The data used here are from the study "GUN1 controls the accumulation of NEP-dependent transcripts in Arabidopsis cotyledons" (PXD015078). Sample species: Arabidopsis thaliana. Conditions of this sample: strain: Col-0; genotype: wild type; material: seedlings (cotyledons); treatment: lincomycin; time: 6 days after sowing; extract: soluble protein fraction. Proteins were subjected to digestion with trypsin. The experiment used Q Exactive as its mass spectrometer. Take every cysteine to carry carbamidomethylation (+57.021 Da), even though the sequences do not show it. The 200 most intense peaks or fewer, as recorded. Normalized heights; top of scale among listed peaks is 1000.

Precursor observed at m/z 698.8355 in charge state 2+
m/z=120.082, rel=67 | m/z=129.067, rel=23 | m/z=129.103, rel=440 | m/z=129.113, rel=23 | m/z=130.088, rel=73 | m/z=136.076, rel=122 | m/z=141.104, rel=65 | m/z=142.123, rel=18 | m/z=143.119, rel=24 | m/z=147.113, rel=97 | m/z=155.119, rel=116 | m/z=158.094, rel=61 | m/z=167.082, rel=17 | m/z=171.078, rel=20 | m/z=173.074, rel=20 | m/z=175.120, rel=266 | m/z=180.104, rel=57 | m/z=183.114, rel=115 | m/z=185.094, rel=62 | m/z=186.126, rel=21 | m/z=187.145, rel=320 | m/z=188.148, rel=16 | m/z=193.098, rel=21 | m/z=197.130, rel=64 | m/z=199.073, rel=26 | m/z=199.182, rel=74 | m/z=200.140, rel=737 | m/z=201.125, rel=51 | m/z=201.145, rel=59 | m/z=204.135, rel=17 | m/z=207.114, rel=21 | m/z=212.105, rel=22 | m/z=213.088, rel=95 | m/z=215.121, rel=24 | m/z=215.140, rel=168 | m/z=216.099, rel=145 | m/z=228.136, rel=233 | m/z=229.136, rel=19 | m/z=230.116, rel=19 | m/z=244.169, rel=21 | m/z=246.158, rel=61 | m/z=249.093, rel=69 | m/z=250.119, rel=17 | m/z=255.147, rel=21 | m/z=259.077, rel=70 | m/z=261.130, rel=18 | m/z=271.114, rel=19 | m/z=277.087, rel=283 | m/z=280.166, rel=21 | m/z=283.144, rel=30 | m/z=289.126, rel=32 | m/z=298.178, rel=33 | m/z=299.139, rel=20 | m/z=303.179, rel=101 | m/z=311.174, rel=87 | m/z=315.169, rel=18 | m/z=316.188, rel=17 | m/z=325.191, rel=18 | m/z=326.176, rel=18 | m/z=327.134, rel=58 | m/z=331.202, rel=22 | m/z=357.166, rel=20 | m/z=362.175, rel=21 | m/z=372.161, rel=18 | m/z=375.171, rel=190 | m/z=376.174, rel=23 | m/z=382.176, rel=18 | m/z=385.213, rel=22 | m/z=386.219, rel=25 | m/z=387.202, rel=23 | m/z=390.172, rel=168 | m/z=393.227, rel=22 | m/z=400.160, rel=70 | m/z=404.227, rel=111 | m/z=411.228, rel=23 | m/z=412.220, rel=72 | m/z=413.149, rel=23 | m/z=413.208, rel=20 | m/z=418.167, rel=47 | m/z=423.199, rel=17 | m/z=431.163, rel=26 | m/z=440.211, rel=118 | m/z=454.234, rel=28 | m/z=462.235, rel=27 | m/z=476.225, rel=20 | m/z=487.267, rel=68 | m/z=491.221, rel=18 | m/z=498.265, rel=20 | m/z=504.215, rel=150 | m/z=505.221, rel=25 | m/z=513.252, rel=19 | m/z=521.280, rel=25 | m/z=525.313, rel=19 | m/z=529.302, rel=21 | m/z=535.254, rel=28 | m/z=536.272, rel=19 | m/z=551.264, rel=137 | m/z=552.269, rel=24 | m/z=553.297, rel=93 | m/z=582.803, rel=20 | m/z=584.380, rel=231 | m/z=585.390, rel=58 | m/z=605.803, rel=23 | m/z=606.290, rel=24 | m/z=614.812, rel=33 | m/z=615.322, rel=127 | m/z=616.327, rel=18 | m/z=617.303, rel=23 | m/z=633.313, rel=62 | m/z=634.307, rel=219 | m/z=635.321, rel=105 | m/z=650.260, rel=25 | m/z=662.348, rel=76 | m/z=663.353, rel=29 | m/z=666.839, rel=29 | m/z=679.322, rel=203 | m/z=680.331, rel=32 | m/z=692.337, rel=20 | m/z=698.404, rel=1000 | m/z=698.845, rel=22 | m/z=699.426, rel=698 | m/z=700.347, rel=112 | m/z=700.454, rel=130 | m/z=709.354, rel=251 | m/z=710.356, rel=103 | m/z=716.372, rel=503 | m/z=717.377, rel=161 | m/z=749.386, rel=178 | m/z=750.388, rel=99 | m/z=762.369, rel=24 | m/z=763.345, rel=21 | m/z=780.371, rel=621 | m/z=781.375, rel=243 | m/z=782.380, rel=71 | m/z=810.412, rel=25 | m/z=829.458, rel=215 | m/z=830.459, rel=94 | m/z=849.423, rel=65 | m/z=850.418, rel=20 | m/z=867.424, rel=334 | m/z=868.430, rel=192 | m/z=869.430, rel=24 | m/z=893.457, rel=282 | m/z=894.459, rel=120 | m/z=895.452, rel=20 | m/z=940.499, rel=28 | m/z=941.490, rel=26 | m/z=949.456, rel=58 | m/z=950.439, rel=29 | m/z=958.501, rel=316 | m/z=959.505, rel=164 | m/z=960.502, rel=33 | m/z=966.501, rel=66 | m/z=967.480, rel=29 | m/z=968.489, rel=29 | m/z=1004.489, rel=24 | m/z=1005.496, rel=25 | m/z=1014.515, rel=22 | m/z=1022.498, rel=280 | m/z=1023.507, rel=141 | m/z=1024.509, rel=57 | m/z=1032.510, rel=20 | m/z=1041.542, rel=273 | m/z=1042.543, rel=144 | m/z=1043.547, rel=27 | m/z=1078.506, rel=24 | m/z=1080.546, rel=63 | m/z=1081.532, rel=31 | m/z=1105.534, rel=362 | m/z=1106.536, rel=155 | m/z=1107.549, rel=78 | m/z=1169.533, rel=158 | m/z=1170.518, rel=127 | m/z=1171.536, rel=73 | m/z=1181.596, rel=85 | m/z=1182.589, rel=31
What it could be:
* NIM[+15.9949]EITQM[+15.9949]TGAR 99%
Molecular formula: C55H97N17O21S2
Calculated monoisotopic mass: 1395.6486 Da
Precursor error: +5.6 ppm
Intensity explained: 44%
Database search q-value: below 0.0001
Order not fixed by the main ion series: N1-I2
Explained peaks:
- 175.12: y1
- 246.16: y2
- 303.18: y3
- 404.23: y4
- 551.26: y5
- 679.32: y6
- 780.37: y7
- 893.46: y8
- 1022.50: y9
- 1169.53: y10
- 228.14: b2
- 375.17: b3
- 504.22: b4
- 617.30: b5
- 158.09: y1-NH3
- 386.22: y4-H2O
- 387.20: y4-NH3
- 487.27: y5-CH4SO
- 615.32: y6-CH4SO
- 716.37: y7-CH4SO
- 763.35: y7-NH3
- 382.18: y7-NH3^2+
- 829.46: y8-CH4SO
- 958.50: y9-CH4SO
- 1004.49: y9-H2O
- 1105.53: y10-CH4SO
- 311.17: b3-CH4SO
- 553.30: b5-CH4SO
- 200.14: a2
- 666.84: prec-CH4SO^2+
- 212.11: int(TGA-H2O)
- 230.12: int(TGA)
- 372.16: int(IM[+15.9949]E-H2O)
- 390.17: int(IM[+15.9949]E)
- 491.22: int(M[+15.9949]EIT)
- 129.11: R immonium
- 201.15: a2 isotope
- 376.17: b3 isotope
- 505.22: b4 isotope
- 552.27: y5 isotope
- 616.33: y6-CH4SO isotope
- 680.33: y6 isotope
- 717.38: y7-CH4SO isotope
- 781.38: y7 isotope
- 782.38: y7 2nd isotope
- 830.46: y8-CH4SO isotope
- 894.46: y8 isotope
- 959.51: y9-CH4SO isotope
- 960.50: y9-CH4SO 2nd isotope
- 1005.50: y9-H2O isotope
- 1023.51: y9 isotope
- 1024.51: y9 2nd isotope
- 1106.54: y10-CH4SO isotope
- 1107.55: y10-CH4SO 2nd isotope